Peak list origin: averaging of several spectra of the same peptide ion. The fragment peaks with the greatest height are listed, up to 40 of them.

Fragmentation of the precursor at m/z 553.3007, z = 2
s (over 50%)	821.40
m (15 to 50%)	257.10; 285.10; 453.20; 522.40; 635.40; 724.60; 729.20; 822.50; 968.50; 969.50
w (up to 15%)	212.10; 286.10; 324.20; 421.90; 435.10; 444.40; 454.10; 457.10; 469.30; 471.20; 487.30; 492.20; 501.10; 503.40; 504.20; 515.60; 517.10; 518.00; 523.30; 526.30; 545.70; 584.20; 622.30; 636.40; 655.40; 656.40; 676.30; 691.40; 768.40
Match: HFWISFLR
Confidence: 0.99
Could also be: none close
Modified residues: none | Theoretical neutral mass: 1104.5869 Da | Protein: Pre-mRNA-processing factor 39 (prp39, O74970) | Protein's organism: Schizosaccharomyces pombe
Ion assignments: y_3 435.10, y_4 522.40, y_5 635.40, y_6 821.40, y_7 968.50, b_2 285.10, b_3 471.20, b_4 584.20, y_4-H2O 504.20, b_3-H2O 453.20, a_2 257.10, b_3-H2O iso1 454.10, y_4 iso1 523.30, y_5 iso1 636.40, y_6 iso1 822.50, y_7 iso1 969.50

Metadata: Organism of origin: Schizosaccharomyces pombe. Precursor fragmentation: CID. The fragment scans are low resolution (about ±0.5 m/z).